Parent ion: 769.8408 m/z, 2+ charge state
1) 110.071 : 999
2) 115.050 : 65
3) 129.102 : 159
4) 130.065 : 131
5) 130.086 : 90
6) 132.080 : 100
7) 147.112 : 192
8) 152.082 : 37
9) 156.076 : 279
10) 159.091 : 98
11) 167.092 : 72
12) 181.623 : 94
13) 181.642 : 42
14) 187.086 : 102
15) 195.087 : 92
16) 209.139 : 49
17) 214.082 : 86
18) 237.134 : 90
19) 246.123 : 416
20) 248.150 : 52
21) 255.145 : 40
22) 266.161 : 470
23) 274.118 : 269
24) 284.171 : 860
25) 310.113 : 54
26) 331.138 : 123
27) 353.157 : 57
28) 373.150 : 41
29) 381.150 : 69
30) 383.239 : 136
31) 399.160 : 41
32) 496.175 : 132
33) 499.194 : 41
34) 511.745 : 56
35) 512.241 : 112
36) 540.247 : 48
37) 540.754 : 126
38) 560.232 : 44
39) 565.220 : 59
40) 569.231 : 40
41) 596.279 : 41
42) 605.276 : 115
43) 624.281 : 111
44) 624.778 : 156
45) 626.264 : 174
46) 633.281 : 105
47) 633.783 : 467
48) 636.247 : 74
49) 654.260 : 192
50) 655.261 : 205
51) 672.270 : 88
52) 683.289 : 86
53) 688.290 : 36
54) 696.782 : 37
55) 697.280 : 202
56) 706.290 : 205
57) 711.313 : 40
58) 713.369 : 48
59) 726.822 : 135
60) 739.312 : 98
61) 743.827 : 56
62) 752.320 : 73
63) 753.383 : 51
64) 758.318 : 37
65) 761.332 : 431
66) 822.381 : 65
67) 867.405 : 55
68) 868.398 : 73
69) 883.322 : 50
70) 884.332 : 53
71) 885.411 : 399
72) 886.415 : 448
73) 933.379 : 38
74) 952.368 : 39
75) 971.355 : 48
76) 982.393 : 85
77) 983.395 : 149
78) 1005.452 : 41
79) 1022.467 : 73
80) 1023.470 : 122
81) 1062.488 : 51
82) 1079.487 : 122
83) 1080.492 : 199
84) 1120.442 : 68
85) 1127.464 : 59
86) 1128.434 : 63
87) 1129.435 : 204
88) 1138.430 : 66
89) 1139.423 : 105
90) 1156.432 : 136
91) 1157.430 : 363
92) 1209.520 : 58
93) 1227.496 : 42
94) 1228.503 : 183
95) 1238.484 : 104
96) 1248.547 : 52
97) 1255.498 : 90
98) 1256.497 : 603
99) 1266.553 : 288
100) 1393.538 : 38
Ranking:
* SWGEGHN[+0.9840]GSGWVHK - fair
Neutral mass: 1537.667 Da
Peaks accounted for: y1 at 147.112, y2 at 284.171, y3 at 383.239, y6 at 713.369, y8 at 885.411, y9 at 1022.467, y9(2+) at 511.745, y10 at 1079.487, y10(2+) at 540.247, y12(2+) at 633.281, b2 at 274.118, b3 at 331.138, b6 at 654.260, b11 at 1156.432, b12 at 1255.498, b13(2+) at 696.782, y1-H2O at 129.102, y1-NH3 at 130.086, y2-H2O at 266.161, y8-H2O at 867.405, y8-NH3 at 868.398, y9-NH3 at 1005.452, y10-NH3 at 1062.488, y12-NH3 at 1248.547, y12-H2O(2+) at 624.281, y12-NH3(2+) at 624.778, b5-H2O at 499.194, b6-H2O at 636.247, b10-H2O at 952.368, b11-H2O at 1138.430, b11-NH3 at 1139.423, b12-NH3 at 1238.484, a2 at 246.123, a6 at 626.264, a11 at 1128.434, parent-NH3(2+) at 761.332, int GH-CO at 167.092, int GH at 195.087, int VH-CO at 209.139, int VH at 237.134, int GHN[+0.9840] at 310.113, int WGE at 373.150, int GEGH at 381.150, immonium H at 110.071, immonium W at 159.091, y8+i at 886.415

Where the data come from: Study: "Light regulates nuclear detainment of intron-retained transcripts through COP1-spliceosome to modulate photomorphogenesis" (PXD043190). The sample derives from Arabidopsis thaliana. Recorded for this sample: genotype: DCS3 overexpression (HA tag); treatment: immunoprecipitation bait DCS3 (HA tag). Protease: trypsin. Fragmentation: HCD; instrument: Orbitrap Fusion.